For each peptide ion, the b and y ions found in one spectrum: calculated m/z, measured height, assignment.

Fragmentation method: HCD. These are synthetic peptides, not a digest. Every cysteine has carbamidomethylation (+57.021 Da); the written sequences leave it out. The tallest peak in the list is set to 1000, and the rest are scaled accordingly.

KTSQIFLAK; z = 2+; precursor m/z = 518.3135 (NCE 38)
> 147.1128:841 <y1>
> 218.1499:1000 <y2>
> 223.1239:5 <b4^2>
> 230.1499:95 <b2>
> 279.6659:15 <b5^2>
> 296.1969:12 <y5^2>
> 317.1819:36 <b3>
> 331.2340:519 <y3>
> 353.2001:15 <b6^2>
> 445.2405:136 <b4>
> 454.2660:5 <y8^2>
> 478.3024:568 <y4>
> 558.3246:365 <b5>
> 591.3865:175 <y5>
> 705.3930:218 <b6>
> 719.4450:49 <y6>
> 806.4771:252 <y7>
> 818.4771:57 <b7>
> 889.5142:40 <b8>
> 907.5247:240 <y8>

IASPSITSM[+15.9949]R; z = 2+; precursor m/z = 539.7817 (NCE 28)
> 175.1190:14 <y1>
> 185.1284:364 <b2>
> 272.1605:187 <b3>
> 355.6787:19 <y6^2>
> 369.2133:4 <b4>
> 404.2051:1000 <y7^2>
> 409.1864:68 <y3>
> 447.7211:683 <y8^2>
> 456.2453:3 <b5>
> 483.2397:23 <y9^2>
> 510.2341:299 <y4>
> 623.3181:128 <y5>
> 710.3502:227 <y6>
> 807.4029:513 <y7>
> 894.4349:365 <y8>
> 965.4720:150 <y9>

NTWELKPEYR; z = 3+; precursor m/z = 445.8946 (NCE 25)
> 175.1190:113 <y1>
> 216.0979:220 <b2>
> 282.6425:335 <y4^2>
> 338.1823:237 <y2>
> 346.6899:129 <y5^2>
> 402.1772:18 <b3>
> 403.2320:203 <y6^2>
> 467.2249:54 <y3>
> 467.7533:504 <y7^2>
> 531.2198:18 <b4>
> 560.7929:1000 <y8^2>
> 564.2776:976 <y4>
> 611.3168:246 <y9^2>
> 692.3726:117 <y5>
> 805.4567:154 <y6>
> 934.4993:70 <y7>

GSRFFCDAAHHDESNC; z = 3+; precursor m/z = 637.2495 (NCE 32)
> 179.0485:1000 <y1>
> 293.0914:125 <y2>
> 301.1619:41 <b3>
> 378.1683:29 <b6^2>
> 435.6818:88 <b7^2>
> 471.2003:40 <b8^2>
> 575.2484:225 <b10^2>
> 595.2987:136 <b5>
> 643.7778:250 <b11^2>
> 701.2913:827 <b12^2>
> 755.3293:32 <b6>
> 765.8126:544 <b13^2>
> 809.3286:251 <b14^2>
> 866.3500:535 <b15^2>
> 870.3563:523 <b7>
> 941.3934:109 <b8>
> 1012.4305:321 <b9>
> 1149.4894:620 <b10>

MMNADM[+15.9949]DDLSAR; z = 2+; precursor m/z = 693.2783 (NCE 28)
> 175.1190:110 <y1>
> 246.1561:101 <y2>
> 263.0883:543 <b2>
> 333.1881:268 <y3>
> 377.1312:504 <b3>
> 446.2722:285 <y4>
> 448.1683:141 <b4>
> 469.6978:99 <y8^2>
> 505.2164:50 <y9^2>
> 561.2991:228 <y5>
> 562.2379:313 <y10^2>
> 563.1953:30 <b5>
> 627.7581:288 <y11^2>
> 676.3260:293 <y6>
> 823.3615:388 <y7>
> 938.3884:1000 <y8>
> 1009.4255:651 <y9>
> 1123.4684:1000 <y10>
> 1254.5089:96 <y11>

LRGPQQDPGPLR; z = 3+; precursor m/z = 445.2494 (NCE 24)
> 175.1190:26 <y1>
> 193.1315:8 <y3^2>
> 270.1686:463 <y5^2>
> 276.6663:101 <b5^2>
> 327.2139:12 <b3>
> 327.6821:28 <y6^2>
> 340.6956:105 <b6^2>
> 385.2558:67 <y3>
> 391.7114:20 <y7^2>
> 398.2090:483 <b7^2>
> 442.2773:114 <y4>
> 446.7354:23 <b8^2>
> 475.2462:19 <b9^2>
> 523.7725:15 <b10^2>
> 532.7778:26 <y10^2>
> 539.3300:1000 <y5>
> 552.3253:195 <b5>
> 654.3569:117 <y6>
> 680.3839:55 <b6>
> 782.4155:55 <y7>
> 795.4108:175 <b7>

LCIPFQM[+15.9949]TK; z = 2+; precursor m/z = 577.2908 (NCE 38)
> 147.1128:45 <y1>
> 248.1605:56 <y2>
> 274.1220:1000 <b2>
> 384.1915:80 <y6^2>
> 387.2061:22 <b3>
> 395.1959:173 <y3>
> 523.2545:92 <y4>
> 670.3229:109 <y5>
> 767.3756:520 <y6>
> 880.4597:89 <y7>